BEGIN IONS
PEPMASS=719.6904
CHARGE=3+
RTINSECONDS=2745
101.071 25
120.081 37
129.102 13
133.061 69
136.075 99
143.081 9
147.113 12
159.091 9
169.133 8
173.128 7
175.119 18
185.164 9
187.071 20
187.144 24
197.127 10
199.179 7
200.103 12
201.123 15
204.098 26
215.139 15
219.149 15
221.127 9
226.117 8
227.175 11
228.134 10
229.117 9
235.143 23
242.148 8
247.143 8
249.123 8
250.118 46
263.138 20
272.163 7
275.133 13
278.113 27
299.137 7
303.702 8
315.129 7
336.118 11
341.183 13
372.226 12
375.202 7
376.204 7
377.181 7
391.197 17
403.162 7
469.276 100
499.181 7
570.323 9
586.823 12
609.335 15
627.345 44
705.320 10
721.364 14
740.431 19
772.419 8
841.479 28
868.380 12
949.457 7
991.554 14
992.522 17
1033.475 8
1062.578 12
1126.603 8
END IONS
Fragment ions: {"y1": 147.113, "y3": 372.226, "y4": 469.276, "y4++": 235.143, "y5": 570.323, "y6": 627.345, "y7": 740.431, "y8": 841.479, "y11": 1126.603, "b2": 278.113, "b3": 391.197, "b6": 705.320, "b7": 868.380, "y1-H2O": 129.102, "y6-H2O": 609.335, "a2": 250.118, "DA internal": 187.071, "IT-CO internal": 187.144, "IT-H2O internal": 197.127, "AQ internal": 200.103, "LD-CO internal": 201.123, "IT internal": 215.139, "PQ internal": 226.117, "LD internal": 229.117, "DAQ internal": 315.129, "YGD internal": 336.118, "YYGD internal": 499.181, "immonium Q": 101.071, "immonium Y": 136.075}
Proposed peptides: {"NYLDAQYYGDITIGTPPQK": 0.99}
Mods: none; Formula: C98H145N23O32; Monoisotopic mass: 2156.0426 Da; Precursor error: +3.1 ppm; Cleavages seen: 12 of 18; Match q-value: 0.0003; Order not shown by the fragments: N1-Y2, D4-Q6, G9-I11, P17-Q18

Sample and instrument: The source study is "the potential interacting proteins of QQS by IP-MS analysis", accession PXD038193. The sample was sourced from Arabidopsis thaliana. Sample details: material: anthers; time: flower stage 12-15; genotype: QQS overexpression (35S:QQS-Flag); extract: anti-FLAG immunoprecipitation. Protein digestion was performed with trypsin. Tandem mass spectra were obtained on LTQ by means of HCD fragmentation.